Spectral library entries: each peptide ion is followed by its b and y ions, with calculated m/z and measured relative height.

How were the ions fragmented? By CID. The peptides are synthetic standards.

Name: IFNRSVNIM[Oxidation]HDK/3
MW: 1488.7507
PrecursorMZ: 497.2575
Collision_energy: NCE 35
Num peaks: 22
261.160 5 b2
262.140 4 y2
273.621 2 y4^2
330.163 3 y5^2
359.206 2 b6^2
375.203 2 b3
387.184 8 y6^2
399.199 5 y3
416.227 5 b7^2
472.769 4 b8^2
480.234 8 y8^2
531.304 2 b4
546.234 12 y4
558.285 3 y9^2
615.306 100 y10^2
618.336 3 b5
659.318 9 y5
672.330 15 b11^2
688.841 92 y11^2
717.404 7 b6
773.361 14 y6
831.447 6 b7

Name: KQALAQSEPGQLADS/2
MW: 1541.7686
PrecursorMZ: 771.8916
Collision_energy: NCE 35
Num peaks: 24
328.198 1 b3
405.198 5 y4
441.282 7 b4
512.319 11 b5
569.796 4 b11^2
590.278 1 y6
626.338 19 b12^2
640.378 14 b6
661.857 29 b13^2
687.331 90 y7
719.370 52 b14^2
727.410 9 b7
816.373 6 y8
856.452 100 b8
903.405 12 y9
953.505 2 b9
1010.527 3 b10
1031.464 9 y10
1102.501 10 y11
1138.585 19 b11
1215.585 2 y12
1251.669 6 b12
1286.622 3 y13
1322.706 1 b13

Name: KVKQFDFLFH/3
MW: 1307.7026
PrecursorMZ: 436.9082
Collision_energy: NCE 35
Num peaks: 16
156.077 39 y1
228.171 9 b2
282.152 9 y4^2
303.145 22 y2
356.266 13 b3
373.713 52 b6^2
413.200 9 y6^2
416.229 39 y3
503.790 4 b8^2
541.277 52 y8^2
563.298 100 y4
577.324 17 b9^2
590.811 70 y9^2
678.325 22 y5
825.393 9 y6
953.452 4 y7

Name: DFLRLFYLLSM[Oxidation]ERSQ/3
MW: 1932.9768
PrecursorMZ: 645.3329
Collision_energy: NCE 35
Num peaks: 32
234.108 3 y2
260.130 3 y4^2
263.103 2 b2
333.647 8 y5^2
377.163 17 y6^2
390.210 10 y3
396.724 3 b6^2
433.705 30 y7^2
478.255 15 b7^2
490.247 10 y8^2
519.252 25 y4
532.288 7 b4
534.797 78 b8^2
571.779 18 y9^2
591.340 63 b9^2
634.856 66 b10^2
666.288 71 y5
708.373 13 b11^2
753.320 100 y6
772.895 11 b12^2
779.906 3 y12^2
792.440 12 b6
836.448 11 y13^2
850.945 17 b13^2
866.404 22 y7
894.461 34 b14^2
955.504 24 b7
979.488 5 y8
1068.588 37 b8
1142.551 7 y9
1181.672 10 b9
1268.704 3 b10

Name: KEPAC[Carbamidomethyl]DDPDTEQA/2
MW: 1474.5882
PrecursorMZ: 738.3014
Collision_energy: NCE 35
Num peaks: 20
218.114 2 y2
258.145 3 b2
347.156 1 y3
426.235 4 b4
448.204 2 y4
565.227 2 b10^2
586.265 5 b5
629.748 12 b11^2
660.284 29 y6
693.778 100 b12^2
701.292 7 b6
775.310 5 y7
816.319 35 b7
890.337 2 y8
913.372 1 b8
1028.399 8 b9
1050.368 5 y9
1129.447 14 b10
1218.458 16 y11
1258.489 25 b11